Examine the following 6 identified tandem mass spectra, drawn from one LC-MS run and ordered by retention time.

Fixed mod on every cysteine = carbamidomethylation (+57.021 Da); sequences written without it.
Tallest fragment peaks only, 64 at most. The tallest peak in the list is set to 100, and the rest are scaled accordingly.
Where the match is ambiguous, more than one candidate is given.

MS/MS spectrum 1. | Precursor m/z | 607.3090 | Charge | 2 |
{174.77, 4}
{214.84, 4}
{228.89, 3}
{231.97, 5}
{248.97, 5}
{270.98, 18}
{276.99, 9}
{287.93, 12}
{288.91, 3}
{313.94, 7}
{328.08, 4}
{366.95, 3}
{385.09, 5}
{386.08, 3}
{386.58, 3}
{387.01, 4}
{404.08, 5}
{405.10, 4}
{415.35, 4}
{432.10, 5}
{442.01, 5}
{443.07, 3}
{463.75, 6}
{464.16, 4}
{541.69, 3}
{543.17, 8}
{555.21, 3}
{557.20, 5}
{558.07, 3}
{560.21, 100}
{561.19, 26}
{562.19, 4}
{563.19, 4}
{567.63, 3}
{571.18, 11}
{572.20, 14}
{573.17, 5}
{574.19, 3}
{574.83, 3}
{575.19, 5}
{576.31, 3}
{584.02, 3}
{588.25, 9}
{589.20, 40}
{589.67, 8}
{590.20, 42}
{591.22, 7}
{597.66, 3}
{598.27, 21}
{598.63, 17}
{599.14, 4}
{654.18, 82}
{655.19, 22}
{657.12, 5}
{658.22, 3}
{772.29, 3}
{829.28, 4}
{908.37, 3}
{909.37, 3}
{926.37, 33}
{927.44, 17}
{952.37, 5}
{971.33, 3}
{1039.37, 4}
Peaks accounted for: 432.10 [y4], 560.21 [y6 +GA], 772.29 [y8 +PN(+0.98)], 386.58 [y8^2], 829.28 [y9 +G], 926.37 [y10 +P], 541.69 [y11^2 +R], 287.93 [b2 +MR], 385.09 [b3 +P], 654.18 [b6 +GPN(+0.98)], 952.37 [b10], 1039.37 [b11 +S], 543.17 [y6-NH3], 908.37 [y10-H2O], 270.98 [b2-NH3], 598.27 [precursor-H2O^2], 561.19 [y6 M+1], 655.19 [b6 M+1], 927.44 [y10 M+1]
Candidate peptides:
1. MRPGPN(+0.98)GAGLSR 99%
Stretches of unproven order: P5-N6, G7-A8, G9-L10

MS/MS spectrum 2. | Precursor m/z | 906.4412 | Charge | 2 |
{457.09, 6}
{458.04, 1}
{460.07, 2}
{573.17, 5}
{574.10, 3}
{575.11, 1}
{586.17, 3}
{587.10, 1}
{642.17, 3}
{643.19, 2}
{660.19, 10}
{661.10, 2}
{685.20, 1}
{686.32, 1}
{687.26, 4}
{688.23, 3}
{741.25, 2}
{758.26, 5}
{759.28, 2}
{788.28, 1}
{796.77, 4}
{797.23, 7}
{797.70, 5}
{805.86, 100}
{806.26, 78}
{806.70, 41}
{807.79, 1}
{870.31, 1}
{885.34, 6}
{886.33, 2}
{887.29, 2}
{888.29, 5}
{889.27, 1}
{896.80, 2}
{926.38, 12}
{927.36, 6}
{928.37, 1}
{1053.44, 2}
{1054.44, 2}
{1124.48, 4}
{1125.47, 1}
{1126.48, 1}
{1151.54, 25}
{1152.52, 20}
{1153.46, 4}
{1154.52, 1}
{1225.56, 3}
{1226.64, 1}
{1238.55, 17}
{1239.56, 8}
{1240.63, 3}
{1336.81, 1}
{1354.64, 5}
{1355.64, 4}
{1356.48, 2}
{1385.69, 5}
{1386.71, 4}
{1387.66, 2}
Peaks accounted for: 457.09 [y4], 586.17 [y5 +E], 687.26 [y6 +T], 758.26 [y7 +A], 926.38 [y9 +PA], 1151.54 [y11 +PQ], 1238.55 [y12 +S], 1385.69 [y13 +F], 805.86 [y15^2 +PQ], 573.17 [b5], 660.19 [b6 +S], 885.34 [b8 +PQ], 1053.44 [b10 +PA], 1124.48 [b11 +A], 1225.56 [b12 +T], 1354.64 [b13 +E], 642.17 [b6-H2O], 458.04 [y4 M+1], 587.10 [y5 M+1], 661.10 [b6 M+1], 688.23 [y6 M+1], 759.28 [y7 M+1], 886.33 [b8 M+1], 927.36 [y9 M+1], 1125.47 [b11 M+1], 1152.52 [y11 M+1], 1226.64 [b12 M+1], 1239.56 [y12 M+1], 1355.64 [b13 M+1], 1386.71 [y13 M+1]
Candidate peptides:
1. AEPQFSPQPAATEPNAR at M+1 99%
Stretches of unproven order: A1-E2, P3-Q4, P7-Q8, P9-A10, P14-R17

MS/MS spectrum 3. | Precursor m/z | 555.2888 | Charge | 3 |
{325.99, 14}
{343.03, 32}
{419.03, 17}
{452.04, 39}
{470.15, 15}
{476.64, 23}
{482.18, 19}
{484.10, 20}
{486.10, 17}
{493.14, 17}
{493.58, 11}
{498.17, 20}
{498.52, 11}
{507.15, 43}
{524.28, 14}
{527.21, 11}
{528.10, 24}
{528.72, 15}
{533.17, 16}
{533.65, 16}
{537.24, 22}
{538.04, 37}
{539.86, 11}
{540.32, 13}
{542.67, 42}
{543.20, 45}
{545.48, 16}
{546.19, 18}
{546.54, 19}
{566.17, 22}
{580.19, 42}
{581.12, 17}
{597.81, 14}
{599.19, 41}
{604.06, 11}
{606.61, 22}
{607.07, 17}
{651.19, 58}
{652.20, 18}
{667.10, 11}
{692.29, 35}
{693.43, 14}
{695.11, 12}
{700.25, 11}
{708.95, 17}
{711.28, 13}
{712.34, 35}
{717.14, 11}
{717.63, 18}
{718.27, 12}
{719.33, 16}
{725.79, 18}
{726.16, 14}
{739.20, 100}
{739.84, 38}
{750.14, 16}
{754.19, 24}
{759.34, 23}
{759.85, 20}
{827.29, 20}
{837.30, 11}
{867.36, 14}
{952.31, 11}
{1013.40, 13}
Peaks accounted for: 452.04 [y4], 580.19 [y5 +Q], 651.19 [y6 +A], 837.30 [y8 +GE], 419.03 [y8^2], 952.31 [y9 +N(+0.98)], 476.64 [y9^2], 533.17 [y10^2 +L], 486.10 [b4], 599.19 [b5 +I], 712.34 [b6 +L], 827.29 [b7 +N(+0.98)], 1013.40 [b9 +GE], 507.15 [b9^2], 543.20 [b10^2 +A], 606.61 [b11^2 +Q], 708.95 [b13^2 +GF], 759.34 [b14^2 or y14-H2O^2], 581.12 [y5 M+1], 652.20 [y6 M+1]
Candidate peptides:
1. KLDEILN(+0.98)GEAQGFTK 99%
Stretches of unproven order: K1-E4, G8-E9, G12-F13, T14-K15

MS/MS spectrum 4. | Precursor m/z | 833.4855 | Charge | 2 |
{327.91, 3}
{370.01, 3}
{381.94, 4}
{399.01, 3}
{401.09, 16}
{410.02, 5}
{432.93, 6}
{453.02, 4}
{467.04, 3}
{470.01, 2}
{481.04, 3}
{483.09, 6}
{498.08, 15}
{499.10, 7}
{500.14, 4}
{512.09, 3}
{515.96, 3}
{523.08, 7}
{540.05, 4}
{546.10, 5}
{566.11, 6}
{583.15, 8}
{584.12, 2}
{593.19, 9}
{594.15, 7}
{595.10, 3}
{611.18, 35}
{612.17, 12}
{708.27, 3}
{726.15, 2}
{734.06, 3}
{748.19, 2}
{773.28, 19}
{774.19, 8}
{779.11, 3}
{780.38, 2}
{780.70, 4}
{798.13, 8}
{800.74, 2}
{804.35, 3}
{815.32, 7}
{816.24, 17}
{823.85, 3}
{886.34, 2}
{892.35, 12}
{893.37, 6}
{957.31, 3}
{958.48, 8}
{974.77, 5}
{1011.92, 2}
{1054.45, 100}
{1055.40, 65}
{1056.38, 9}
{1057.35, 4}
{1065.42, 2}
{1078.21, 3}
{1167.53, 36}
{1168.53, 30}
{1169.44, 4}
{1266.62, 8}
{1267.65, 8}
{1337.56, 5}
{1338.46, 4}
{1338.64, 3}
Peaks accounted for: 773.28 [y7], 886.34 [y8 +I], 1054.45 [y10 +PA], 1167.53 [y11 +L], 1266.62 [y12 +V], 327.91 [b4], 399.01 [b5 +A], 498.08 [b6 +V], 611.18 [b7 +L], 708.27 [b8 +P], 892.35 [b10 +AI], 381.94 [b5-NH3], 481.04 [b6-NH3], 593.19 [b7-H2O], 583.15 [a7], 823.85 [precursor-H2O^2], 612.17 [b7 M+1], 774.19 [y7 M+1], 893.37 [b10 M+1], 1055.40 [y10 M+1], 1168.53 [y11 M+1], 1267.65 [y12 M+1]
Candidate peptides:
1. AGAQAVLPAIPVTDTLK at M+1 90%
Stretches of unproven order: A1-Q4, P11-K17

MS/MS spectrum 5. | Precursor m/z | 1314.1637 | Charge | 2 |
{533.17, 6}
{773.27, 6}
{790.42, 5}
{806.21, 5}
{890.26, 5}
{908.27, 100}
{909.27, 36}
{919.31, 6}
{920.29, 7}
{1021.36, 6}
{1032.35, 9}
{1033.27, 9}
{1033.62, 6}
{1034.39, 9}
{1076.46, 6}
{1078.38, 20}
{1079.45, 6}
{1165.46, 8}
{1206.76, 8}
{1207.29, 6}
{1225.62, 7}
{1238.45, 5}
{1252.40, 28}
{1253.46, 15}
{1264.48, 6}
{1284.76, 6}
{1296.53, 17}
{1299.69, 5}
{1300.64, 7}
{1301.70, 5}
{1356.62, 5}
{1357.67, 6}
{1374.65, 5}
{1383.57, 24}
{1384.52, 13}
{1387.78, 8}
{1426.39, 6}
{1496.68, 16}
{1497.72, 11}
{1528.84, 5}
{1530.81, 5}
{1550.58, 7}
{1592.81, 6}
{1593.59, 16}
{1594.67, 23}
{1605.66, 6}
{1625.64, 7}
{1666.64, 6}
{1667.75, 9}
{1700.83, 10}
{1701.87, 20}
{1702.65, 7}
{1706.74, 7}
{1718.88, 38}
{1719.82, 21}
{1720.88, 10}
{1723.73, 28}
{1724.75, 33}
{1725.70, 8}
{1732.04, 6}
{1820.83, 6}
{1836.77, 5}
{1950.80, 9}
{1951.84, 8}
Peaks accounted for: 533.17 [y5], 908.27 [y8 +PYD], 1021.36 [y9 +I], 1078.38 [y10 +G], 1165.46 [y11 +S], 1252.40 [y12 +S], 1383.57 [y13 +M], 1496.68 [y14 +L], 1666.64 [y16 +GL], 1723.73 [y17 +G], 1836.77 [y18 +I], 1950.80 [y19 +N], 1206.76 [y24^2], 790.42 [b8], 1374.65 [b14], 1605.66 [b17 +SSG], 1718.88 [b18 +I], 890.26 [y8-H2O], 1592.81 [y15-NH3], 1706.74 [y17-NH3], 773.27 [b8-NH3], 1225.62 [b13-H2O], 1356.62 [b14-H2O], 1357.67 [b14-NH3], 1530.81 [b16-H2O], 1700.83 [b18-H2O], 1701.87 [b18-NH3], 909.27 [y8 M+1], 1079.45 [y10 M+1], 1253.46 [y12 M+1], 1384.52 [y13 M+1], 1497.72 [y14 M+1], 1719.82 [b18 M+1], 1724.75 [y17 M+1], 1951.84 [y19 M+1]
Candidate peptides:
1. TLGLGYANIGGLLMSSGIPYDSAEAR at M+1 99%
Stretches of unproven order: T1-L2, G3-A7, G11-L12, P19-D21, S22-R26

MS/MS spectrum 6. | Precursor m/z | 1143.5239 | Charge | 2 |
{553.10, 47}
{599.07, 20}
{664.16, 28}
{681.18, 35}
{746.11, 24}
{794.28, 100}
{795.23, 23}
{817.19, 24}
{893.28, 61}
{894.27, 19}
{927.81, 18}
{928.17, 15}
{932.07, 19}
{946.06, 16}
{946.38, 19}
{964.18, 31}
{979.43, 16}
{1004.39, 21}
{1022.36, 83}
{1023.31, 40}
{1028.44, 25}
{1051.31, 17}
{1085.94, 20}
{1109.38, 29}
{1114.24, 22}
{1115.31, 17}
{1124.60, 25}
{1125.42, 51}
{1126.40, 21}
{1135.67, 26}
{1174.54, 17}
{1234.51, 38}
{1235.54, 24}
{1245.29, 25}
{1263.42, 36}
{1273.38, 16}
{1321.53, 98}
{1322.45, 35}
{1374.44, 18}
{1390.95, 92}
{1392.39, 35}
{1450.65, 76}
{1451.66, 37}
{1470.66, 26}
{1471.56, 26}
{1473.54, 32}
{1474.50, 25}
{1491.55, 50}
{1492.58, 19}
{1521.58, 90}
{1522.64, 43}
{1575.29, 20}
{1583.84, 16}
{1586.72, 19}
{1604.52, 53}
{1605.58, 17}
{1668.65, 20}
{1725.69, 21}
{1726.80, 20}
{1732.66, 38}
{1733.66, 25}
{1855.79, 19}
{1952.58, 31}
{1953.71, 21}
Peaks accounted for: 553.10 [y5], 681.18 [y6 +Q], 794.28 [y7 +L], 893.28 [y8 +V], 1022.36 [y9 +E], 1234.51 [y11 +VL], 1321.53 [y12 +S], 1450.65 [y13 +E], 1521.58 [y14 +A], 1668.65 [y15 +F], 1725.69 [y16 +G], 927.81 [y17^2 +E], 964.18 [b9], 1051.31 [b10 +S], 1263.42 [b12 +VL], 1392.39 [b13 +E], 1491.55 [b14 +V], 1604.52 [b15 +L], 1732.66 [b16 +Q], 1952.58 [b18 +GY], 664.16 [y6-NH3], 1004.39 [y9-H2O], 599.07 [b6-H2O], 746.11 [b7-H2O], 817.19 [b8-H2O], 946.06 [b9-H2O], 1245.29 [b12-H2O], 1374.44 [b13-H2O], 1473.54 [b14-H2O], 795.23 [y7 M+1], 894.27 [y8 M+1], 1023.31 [y9 M+1], 1235.54 [y11 M+1], 1322.45 [y12 M+1], 1451.66 [y13 M+1], 1474.50 [b14-H2O M+1], 1492.58 [b14 M+1], 1522.64 [y14 M+1], 1605.58 [b15 M+1], 1726.80 [y16 M+1], 1733.66 [b16 M+1], 1953.71 [b18 M+1]
Candidate peptides:
1. EADDEGFAESVLEVLQGYEGK at M+1 99%
Stretches of unproven order: E1-D4, V11-L12, G17-Y18, E19-K21

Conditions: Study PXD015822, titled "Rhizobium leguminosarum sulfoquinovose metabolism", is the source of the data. Source organism: Rhizobium cf. leguminosarum. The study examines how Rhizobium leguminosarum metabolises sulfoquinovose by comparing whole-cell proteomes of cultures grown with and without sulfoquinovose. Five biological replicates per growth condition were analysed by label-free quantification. The sample: material: whole cell lysate; treatment: sulfoquinovose. Proteins were cut into peptides with trypsin. How were the spectra acquired? On LTQ Orbitrap Elite, using CID. Fragment masses are of low resolution, good to about 0.5 m/z.